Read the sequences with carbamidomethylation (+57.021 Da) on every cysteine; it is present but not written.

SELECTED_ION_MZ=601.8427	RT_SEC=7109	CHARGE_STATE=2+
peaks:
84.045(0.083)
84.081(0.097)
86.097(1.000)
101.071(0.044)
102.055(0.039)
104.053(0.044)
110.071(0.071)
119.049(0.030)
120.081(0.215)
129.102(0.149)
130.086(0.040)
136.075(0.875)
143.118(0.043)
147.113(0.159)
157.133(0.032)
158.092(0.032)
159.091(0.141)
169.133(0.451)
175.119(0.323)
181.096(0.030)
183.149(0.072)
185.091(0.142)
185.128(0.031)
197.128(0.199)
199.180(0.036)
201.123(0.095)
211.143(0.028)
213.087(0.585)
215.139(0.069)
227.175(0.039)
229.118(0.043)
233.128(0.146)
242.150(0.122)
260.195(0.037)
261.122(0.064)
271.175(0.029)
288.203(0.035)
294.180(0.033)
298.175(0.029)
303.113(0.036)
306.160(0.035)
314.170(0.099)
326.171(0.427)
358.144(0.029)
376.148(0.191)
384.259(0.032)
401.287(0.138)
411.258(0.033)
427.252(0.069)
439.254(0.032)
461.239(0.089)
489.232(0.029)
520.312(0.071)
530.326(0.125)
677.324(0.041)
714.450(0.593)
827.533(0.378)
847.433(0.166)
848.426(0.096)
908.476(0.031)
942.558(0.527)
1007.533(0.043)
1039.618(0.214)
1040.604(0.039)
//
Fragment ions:
  175.12 y1
  288.20 y2
  401.29 y3
  530.33 y4
  714.45 y6
  827.53 y7
  942.56 y8
  1039.62 y9
  520.31 y9++
  261.12 b2
  376.15 b3
  489.23 b4
  158.09 y1-NH3
  271.18 y2-NH3
  384.26 y3-NH3
  358.14 b3-H2O
  233.13 a2
  461.24 a4
  157.13 int. IA-CO
  185.09 int. PD-CO
  185.13 int. IA
  199.18 int. LI-CO
  201.12 int. DL-CO
  213.09 int. PD
  227.18 int. LI
  229.12 int. DL
  314.17 int. IAE
  326.17 int. PDL
  427.25 int. LIAE
  439.25 int. PDLI
  84.05 E-H2O immonium
  86.10 L/I immonium
  102.06 E immonium
  136.08 Y immonium
Assignment: YPDLIAELLR - almost certain, 99%
Mods: none | Chemical formula: C56H91N13O16 | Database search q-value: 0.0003 | Measured neutral mass: 1201.671 Da | Residues whose order the peaks leave open: I5-A6

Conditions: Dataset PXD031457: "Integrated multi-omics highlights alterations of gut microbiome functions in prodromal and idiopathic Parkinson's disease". Sample conditions: organism: human gut metagenome; material: feces. Proteolysis was carried out with trypsin. Instrument used: Q Exactive HF.